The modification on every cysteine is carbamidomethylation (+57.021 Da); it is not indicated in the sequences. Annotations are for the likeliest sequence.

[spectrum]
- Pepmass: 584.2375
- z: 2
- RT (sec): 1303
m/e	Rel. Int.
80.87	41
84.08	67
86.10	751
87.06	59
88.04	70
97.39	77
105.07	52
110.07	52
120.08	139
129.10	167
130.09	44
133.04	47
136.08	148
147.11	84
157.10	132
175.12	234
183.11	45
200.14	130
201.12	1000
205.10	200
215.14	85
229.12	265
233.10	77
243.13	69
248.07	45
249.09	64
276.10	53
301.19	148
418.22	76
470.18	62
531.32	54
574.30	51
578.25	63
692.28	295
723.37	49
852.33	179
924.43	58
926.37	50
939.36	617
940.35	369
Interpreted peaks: 86.10 = imm L/I | 87.06 = imm N | 88.04 = a1 | 133.04 = imm C(cam) | 175.12 = y1 | 201.12 = a2 | 229.12 = b2 | 248.07 = int(SC) | 418.22 = y3 | 470.18 = y7²⁺ | 578.25 = y4 | 692.28 = y5 | 852.33 = y6 | 939.36 = y7
Candidates: {"DLSCNCGWR": "99%"}
Chemical formula: C46H70N16O16S2; Monoisotopic mass: 1166.4597 Da; Bond coverage: 6 of 8; Protein's organism: Nezara viridula; Observed mass: 1166.460 Da

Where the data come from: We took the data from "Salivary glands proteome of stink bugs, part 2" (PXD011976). The sample material stems from Nezara viridula. Experimental condition: material: salivary glands; sex and stage: mature female; extract: soluble protein extract, trypsin digest. The protease here was trypsin. The data come from Q Exactive Plus.